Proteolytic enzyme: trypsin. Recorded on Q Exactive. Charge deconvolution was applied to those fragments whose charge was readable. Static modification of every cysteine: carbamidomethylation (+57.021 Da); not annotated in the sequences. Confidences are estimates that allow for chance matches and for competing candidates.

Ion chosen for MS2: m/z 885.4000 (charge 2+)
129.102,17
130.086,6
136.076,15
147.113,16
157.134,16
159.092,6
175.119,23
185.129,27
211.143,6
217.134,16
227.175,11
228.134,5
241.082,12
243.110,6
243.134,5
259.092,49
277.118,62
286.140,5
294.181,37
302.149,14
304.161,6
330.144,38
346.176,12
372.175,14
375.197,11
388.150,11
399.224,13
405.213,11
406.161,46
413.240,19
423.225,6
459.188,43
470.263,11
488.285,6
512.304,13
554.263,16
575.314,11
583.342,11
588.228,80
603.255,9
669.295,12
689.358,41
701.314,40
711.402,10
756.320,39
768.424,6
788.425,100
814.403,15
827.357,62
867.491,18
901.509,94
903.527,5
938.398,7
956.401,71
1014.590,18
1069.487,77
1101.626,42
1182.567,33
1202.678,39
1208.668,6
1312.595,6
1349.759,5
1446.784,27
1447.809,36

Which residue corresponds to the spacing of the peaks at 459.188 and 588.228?
Here the gap is 129.040, a match for glutamate (E) with its residue mass of 129.043.

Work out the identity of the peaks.
129.102 → y1-H2O
130.086 → y1-NH3
147.113 → y1
227.175 → internal-LL
241.082 → internal-EE-H2O
243.134 → internal-EL
259.092 → internal-EE
277.118 → internal-FE
294.181 → y2
302.149 → a3
330.144 → b3
372.175 → internal-EEL
388.150 → internal-FEE-H2O
405.213 → y3-H2O
406.161 → internal-FEE
423.225 → y3
459.188 → b4
554.263 → y4
588.228 → b5
669.295 → y5
701.314 → b6
756.320 → y6
814.403 → b7
827.357 → y7
938.398 → y8-H2O
956.401 → y8
1069.487 → y9
1182.567 → y10

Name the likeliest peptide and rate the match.
[Gln->pyro-Glu]-QAFEELLEASDMEFK (almost certain)